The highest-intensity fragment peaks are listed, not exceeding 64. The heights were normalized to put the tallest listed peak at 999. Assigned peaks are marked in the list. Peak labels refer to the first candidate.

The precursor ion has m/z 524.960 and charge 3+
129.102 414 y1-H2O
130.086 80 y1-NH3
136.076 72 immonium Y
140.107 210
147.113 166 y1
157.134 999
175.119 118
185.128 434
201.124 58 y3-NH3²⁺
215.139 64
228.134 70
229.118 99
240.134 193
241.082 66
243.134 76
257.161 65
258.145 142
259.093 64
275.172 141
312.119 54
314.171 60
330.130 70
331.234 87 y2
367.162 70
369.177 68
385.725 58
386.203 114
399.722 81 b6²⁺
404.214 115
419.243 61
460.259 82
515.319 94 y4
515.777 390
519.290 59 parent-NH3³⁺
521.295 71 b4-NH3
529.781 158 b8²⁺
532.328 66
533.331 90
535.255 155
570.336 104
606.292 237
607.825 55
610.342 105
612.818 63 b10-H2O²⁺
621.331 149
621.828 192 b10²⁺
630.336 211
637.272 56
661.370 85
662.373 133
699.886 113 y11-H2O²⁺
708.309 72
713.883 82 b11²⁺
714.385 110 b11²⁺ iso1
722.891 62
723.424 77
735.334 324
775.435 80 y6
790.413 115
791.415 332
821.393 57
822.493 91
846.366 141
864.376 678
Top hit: RRPQPYPYPSK[+56.0262]K
Estimated confidence: possible
Observed mass: 1571.858 Da

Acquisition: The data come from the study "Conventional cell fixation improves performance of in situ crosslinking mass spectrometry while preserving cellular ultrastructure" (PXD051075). Organisms in this study: Escherichia coli and Homo sapiens. The sample: strain: A549; material: cells; treatment: 4% formaldehyde fixation; dose: 1 mM labeling reagent; time: 30 min labeling; medium: Ham's F-12K with 10% FBS. Enzymatic digestion was performed using trypsin. Tandem mass spectra were obtained on Orbitrap Eclipse by means of HCD fragmentation.